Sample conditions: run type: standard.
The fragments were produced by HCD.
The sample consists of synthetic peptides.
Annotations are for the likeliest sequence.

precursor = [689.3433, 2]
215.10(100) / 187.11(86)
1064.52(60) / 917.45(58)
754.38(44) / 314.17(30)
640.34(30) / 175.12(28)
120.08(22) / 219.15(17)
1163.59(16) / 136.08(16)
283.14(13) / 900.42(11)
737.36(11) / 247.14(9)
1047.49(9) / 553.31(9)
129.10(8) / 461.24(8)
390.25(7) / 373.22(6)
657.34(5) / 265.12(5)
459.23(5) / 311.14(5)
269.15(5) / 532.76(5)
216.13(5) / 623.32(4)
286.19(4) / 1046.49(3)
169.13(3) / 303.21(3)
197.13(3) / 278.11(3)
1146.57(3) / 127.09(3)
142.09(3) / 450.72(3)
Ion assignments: b2 215.10, a2 187.11, y8 1064.52, y7 917.45, y6 754.38, b3 314.17, y5 640.34, y1 175.12, imm(F) 120.08, VF-CO internal 219.15, y9 1163.59, imm(Y) 136.08, FY-CO internal 283.14, y7-NH3 900.42, y6-NH3 737.36, VF internal 247.14, y8-NH3 1047.49, y4 553.31, b4 461.24, y3 390.25, y3-NH3 373.22, y7++ 459.23, FY internal 311.14, y8++ 532.76, SK internal 216.13, y5-NH3 623.32, y2-NH3 286.19, y2 303.21, YN internal 278.11, y9-NH3 1146.57, y7-NH3++ 450.72
Matches: {"DVVFYNSYSKR": "99%"}
Elemental formula: C63H92N16O19 | Monoisotopic mass: 1376.6725 Da | Error: -0.3 ppm | Bonds covered: 9 of 10 | Stretches of unproven order: D1-V2